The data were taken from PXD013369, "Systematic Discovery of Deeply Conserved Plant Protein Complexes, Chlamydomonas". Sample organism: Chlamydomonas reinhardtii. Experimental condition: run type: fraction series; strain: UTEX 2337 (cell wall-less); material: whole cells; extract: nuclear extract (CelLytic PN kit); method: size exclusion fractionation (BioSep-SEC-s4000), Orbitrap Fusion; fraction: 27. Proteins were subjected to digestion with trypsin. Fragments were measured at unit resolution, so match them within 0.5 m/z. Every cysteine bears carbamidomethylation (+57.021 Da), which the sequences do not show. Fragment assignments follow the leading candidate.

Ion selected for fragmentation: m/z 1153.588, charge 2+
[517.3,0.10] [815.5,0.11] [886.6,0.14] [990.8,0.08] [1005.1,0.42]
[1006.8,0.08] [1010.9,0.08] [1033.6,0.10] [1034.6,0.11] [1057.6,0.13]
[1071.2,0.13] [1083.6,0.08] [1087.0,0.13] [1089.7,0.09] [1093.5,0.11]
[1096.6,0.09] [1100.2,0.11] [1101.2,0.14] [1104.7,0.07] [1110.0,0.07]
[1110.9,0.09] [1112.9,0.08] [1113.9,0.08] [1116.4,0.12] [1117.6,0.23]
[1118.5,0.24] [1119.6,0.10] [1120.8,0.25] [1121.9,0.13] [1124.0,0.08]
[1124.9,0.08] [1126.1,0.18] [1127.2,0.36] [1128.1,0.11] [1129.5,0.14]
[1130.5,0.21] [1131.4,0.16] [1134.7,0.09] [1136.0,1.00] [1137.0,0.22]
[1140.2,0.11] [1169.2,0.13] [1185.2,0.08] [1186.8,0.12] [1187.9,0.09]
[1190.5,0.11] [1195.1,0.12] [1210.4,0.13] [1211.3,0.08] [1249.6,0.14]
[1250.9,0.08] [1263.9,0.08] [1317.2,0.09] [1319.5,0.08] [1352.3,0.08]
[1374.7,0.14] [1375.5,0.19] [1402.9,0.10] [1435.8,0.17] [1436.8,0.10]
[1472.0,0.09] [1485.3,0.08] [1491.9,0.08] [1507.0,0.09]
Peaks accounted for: 517.3 y5, 815.5 y8, 886.6 y9, 1033.6 y10, 1057.6 b9, 1120.8 y11, 1121.9 y11 isotope, 1186.8 b10, 1187.9 b10 isotope, 1249.6 y12, 1402.9 b12-H2O, 1435.8 y13, 1436.8 y13 isotope, 1491.9 b13
Candidate: VIDLAETEWESFANAIASLAR
Probability correct: 90%
Mods: none; Elemental formula: C103H160N26O34; Calculated mass: 2305.1590 Da; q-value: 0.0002; Source protein: Mitochondrial ribonuclease P catalytic subunit (CHLRE_13g563850v5, A0A2K3CZ39); Protein positions: 362-382; Protein's organism: Chlamydomonas reinhardtii; Measured neutral mass: 2305.161 Da